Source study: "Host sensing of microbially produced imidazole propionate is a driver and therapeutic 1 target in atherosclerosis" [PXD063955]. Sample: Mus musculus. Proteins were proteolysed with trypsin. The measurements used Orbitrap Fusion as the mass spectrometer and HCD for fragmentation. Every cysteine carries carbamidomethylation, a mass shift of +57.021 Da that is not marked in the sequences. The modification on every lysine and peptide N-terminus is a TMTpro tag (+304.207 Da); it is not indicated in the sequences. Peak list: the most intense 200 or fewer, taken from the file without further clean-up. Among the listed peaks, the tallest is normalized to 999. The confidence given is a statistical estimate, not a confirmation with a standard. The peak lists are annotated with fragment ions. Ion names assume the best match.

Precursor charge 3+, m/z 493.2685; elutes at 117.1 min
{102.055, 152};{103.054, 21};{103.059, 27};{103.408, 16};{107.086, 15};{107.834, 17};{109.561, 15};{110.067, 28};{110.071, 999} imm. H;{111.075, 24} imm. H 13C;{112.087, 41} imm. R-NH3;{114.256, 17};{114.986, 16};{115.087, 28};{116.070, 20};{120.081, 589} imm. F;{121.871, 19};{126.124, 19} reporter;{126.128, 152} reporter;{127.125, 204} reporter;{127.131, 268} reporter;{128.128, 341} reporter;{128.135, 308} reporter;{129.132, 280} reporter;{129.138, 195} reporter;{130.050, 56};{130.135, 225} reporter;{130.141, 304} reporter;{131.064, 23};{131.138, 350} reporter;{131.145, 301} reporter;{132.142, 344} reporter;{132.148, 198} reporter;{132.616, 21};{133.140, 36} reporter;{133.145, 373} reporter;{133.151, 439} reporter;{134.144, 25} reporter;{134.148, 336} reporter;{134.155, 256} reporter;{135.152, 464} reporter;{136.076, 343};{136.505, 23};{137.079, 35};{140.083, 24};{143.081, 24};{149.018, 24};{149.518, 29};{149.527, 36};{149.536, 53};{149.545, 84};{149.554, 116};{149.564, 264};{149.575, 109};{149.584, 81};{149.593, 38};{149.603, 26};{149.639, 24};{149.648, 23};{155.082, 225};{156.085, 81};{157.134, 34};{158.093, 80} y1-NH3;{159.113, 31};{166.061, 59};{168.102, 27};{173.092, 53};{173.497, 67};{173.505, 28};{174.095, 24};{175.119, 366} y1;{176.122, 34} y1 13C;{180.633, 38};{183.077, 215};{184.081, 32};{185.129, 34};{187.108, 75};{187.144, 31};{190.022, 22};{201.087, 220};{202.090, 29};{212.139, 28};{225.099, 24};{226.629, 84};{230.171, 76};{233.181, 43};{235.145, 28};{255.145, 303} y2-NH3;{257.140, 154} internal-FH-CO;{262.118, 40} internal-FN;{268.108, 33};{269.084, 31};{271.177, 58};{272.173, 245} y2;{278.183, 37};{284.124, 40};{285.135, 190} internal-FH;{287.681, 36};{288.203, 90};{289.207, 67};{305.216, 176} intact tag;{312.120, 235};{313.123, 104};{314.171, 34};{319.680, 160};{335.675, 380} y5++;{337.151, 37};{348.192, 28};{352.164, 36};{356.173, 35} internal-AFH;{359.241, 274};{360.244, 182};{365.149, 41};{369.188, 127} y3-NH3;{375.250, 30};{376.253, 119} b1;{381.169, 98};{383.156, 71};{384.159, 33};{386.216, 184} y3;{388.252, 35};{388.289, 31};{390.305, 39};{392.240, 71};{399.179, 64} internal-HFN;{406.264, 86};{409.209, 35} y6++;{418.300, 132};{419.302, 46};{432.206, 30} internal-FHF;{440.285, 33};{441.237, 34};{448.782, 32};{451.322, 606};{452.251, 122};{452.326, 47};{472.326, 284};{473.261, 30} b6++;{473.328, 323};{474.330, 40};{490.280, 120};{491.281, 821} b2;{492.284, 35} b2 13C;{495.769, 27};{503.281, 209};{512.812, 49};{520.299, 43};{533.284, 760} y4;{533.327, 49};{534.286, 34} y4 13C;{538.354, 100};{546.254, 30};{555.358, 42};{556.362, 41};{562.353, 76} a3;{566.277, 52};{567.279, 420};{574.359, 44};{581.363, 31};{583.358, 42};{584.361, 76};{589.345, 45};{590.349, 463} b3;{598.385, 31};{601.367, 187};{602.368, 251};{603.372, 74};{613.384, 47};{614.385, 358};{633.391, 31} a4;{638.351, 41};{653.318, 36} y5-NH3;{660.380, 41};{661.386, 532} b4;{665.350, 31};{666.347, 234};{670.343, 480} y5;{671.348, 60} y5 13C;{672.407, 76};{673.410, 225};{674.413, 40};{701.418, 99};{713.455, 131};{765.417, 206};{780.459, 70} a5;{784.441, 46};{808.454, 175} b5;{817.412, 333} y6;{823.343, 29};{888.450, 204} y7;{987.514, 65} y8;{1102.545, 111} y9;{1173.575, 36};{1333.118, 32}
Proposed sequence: ADVAFHFNPR
ID confidence: very high, 99%
Other candidates: none in contention
Molecular formula: C62[13C]7H101N17[15N]2O17
Monoisotopic mass: 1476.7798 Da
Error: +2.6 ppm
Intensity explained: 56%
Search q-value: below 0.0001
Observed mass: 1476.784 Da
Order taken from the database: none